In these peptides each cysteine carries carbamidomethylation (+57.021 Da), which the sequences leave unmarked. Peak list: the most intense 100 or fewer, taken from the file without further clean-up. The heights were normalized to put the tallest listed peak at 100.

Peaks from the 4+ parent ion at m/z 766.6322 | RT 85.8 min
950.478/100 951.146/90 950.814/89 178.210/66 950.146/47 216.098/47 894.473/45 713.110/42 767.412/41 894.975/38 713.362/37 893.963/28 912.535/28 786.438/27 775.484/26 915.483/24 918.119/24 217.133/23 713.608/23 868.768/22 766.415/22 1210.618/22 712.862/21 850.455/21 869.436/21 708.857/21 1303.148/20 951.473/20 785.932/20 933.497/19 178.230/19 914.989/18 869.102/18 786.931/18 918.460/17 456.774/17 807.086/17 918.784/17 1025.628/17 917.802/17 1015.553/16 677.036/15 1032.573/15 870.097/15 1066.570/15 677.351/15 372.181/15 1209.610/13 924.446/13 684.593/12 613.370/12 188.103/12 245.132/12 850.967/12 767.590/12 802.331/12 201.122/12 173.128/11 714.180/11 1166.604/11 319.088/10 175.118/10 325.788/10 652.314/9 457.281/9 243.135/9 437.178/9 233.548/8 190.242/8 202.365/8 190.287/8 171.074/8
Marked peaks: 175.118 [y1+ +R]; 775.484 [y6+]; 912.535 [y7+ +H]; 456.774 [y7++]; 1025.628 [y8+ +L]; 613.370 [y10++ +SI]; 785.932 [y13++ +TED]; 850.455 [y14++ +E]; 893.963 [y15++ +S]; 677.036 [y16+++ +K[GG]]; 1209.610 [y21++]; 868.768 [y23+++ +GE]; 917.802 [y24+++ +F]; 950.146 [y25+++ +P]; 712.862 [y25++++]; 216.098 [b2+ +TN]; 188.103 [a2+]; 713.110 [y25++++ iso1]; 713.362 [y25++++ iso2]; 713.608 [y25++++ iso3]; 786.438 [y13++ iso1]; 869.102 [y23+++ iso1]; 869.436 [y23+++ iso2]; 894.473 [y15++ iso1]; 894.975 [y15++ iso2]; 950.478 [y25+++ iso1]; 950.814 [y25+++ iso2]; 951.146 [y25+++ iso3]
Candidates, best first:
  TNPFGESGGSTK[GG]SETEDSILHQLFIVR: very high
Modifications: a diglycine remnant of ubiquitin on K12; Share of listed intensity explained: 56%; Bonds covered: 13 of 26; Protein: DCC-interacting protein 13-alpha (APPL1, Q9UKG1); Residues: 479-505; Taxon: Homo sapiens; Neutral mass: 3062.500 Da; Stretches of unproven order: T1-N2, G5-E6, S7-T11, T15-D17, S18-I19, Q22-V26

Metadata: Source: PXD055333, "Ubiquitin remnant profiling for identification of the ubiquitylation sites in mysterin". This one is from Homo sapiens. Experimental condition: strain: HEK293T; material: cells; genotype: mysterin RING finger and RZ finger mutant (H4014N/H4509A) overexpression; extract: K-ε-GG ubiquitin remnant peptide enrichment. The sample was digested using trypsin. The peptide ions were fragmented by HCD; the mass spectrometer was Orbitrap Fusion Lumos.